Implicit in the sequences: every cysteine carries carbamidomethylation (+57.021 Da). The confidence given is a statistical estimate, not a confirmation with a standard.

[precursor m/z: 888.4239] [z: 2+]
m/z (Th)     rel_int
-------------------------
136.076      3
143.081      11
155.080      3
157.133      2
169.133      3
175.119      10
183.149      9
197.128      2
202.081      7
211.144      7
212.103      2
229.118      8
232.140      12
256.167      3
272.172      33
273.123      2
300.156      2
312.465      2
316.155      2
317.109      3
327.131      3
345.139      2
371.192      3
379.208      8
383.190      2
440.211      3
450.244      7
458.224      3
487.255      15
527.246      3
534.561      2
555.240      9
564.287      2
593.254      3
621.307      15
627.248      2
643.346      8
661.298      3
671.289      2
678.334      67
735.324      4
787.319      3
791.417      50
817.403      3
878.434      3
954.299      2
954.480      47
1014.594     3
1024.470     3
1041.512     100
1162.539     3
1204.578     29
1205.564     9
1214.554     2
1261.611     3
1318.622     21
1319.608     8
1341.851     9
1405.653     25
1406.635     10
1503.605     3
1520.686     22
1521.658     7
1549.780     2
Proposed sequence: AALDSNYSYLGGNAFGR
Assignment confidence: 0.99
Competing matches: none
PTMs: none
Elemental formula: C78H114N22O26
Precursor error: +3.3 ppm
Intensity explained: 73%
Measured neutral mass: 1774.833 Da
Identified fragments: Imm-Y (136.076), b2+ (143.081), y1+ (175.119), internal-SN (202.081), internal-LD (229.118), y2+ (232.140), b3+ (256.167), internal-ALD (300.156), internal-DSN (317.109), b4+ (371.192), y3+ (379.208), b5-H2O+ (440.211), y4+ (450.244), b5+ (458.224), b6-NH3+ (555.240), y5+ (564.287), y6+ (621.307), y7-NH3+ (661.298), y7+ (678.334), b7+ (735.324), y8+ (791.417), y9+ (954.480), y10-NH3+ (1024.470), y10+ (1041.512), y11+ (1204.578), y12+ (1318.622), y13+ (1405.653), y14+ (1520.686)

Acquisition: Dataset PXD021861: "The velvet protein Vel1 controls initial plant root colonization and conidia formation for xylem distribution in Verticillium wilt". The sample was sourced from Verticillium dahliae JR2. Proteins were subjected to digestion with trypsin. Spectra from Q Exactive HF. These are deconvoluted peaks, so an ion of higher charge, the precursor included, can appear at its 1+ m/z.